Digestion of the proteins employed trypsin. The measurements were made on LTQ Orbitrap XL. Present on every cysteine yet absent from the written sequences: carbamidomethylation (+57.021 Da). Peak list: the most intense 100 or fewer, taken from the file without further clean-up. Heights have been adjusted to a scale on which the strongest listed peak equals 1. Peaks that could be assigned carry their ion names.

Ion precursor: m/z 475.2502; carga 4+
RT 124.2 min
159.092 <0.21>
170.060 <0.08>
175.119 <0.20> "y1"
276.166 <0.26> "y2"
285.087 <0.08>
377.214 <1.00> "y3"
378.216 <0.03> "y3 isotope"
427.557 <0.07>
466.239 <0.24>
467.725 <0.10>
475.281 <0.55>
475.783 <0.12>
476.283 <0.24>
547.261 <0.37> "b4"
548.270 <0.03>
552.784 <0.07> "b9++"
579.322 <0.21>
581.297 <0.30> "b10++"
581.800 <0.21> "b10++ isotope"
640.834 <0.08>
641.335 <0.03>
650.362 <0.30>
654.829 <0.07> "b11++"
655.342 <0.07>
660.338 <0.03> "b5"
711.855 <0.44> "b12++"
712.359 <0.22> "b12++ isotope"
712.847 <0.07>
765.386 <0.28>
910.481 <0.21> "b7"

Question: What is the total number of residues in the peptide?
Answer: Residues: 16.

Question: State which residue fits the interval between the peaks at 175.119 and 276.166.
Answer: Delta = 101.047; match: threonine (T) (residue mass 101.048).

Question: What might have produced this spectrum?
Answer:
#1 RFQDLLHHGGFNVTTR, probability 0.99